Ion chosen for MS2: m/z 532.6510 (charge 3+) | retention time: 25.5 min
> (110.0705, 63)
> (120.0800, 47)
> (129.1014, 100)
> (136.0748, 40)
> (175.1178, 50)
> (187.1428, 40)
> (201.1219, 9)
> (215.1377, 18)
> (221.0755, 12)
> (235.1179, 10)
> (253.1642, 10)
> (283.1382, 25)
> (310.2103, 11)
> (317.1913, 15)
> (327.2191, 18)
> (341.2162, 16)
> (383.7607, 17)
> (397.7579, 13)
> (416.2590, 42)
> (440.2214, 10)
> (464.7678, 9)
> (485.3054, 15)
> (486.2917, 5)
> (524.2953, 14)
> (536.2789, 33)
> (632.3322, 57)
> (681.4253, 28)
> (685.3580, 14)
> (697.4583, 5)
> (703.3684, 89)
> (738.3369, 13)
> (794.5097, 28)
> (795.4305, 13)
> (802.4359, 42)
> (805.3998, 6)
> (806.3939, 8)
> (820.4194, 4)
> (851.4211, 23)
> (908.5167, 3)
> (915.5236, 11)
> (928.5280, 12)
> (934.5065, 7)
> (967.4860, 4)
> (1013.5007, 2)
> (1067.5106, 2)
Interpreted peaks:
b2^2+ 129.1014
y1 175.1178
internal IPV 310.2103
y3 317.1913
b6^2+ 341.2162
b7^2+ 397.7579
y4 416.2590
b4 485.3054
y6 632.3322
b6 681.4253
y7-H2O 685.3580
y7 703.3684
b7 794.5097
y8 802.4359
y9 915.5236
Suggested sequence: KKDIPVLVATDVAAR
Assignment confidence: high
Chemical formula: C71H126N20O21 | Monoisotopic mass: 1594.9406 Da | Error: -5.9 ppm | Explained intensity: 52% | Bond coverage: 9 of 14 | Protein: ATP-dependent RNA helicase DDX42 (DDX42, Q86XP3) | Protein positions: 546-560 | Observed mass: 1594.931 Da

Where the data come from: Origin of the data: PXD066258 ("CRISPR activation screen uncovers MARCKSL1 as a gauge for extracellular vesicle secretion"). Taxon: Homo sapiens. Digestion of the proteins employed trypsin. Method used for fragmentation: HCD.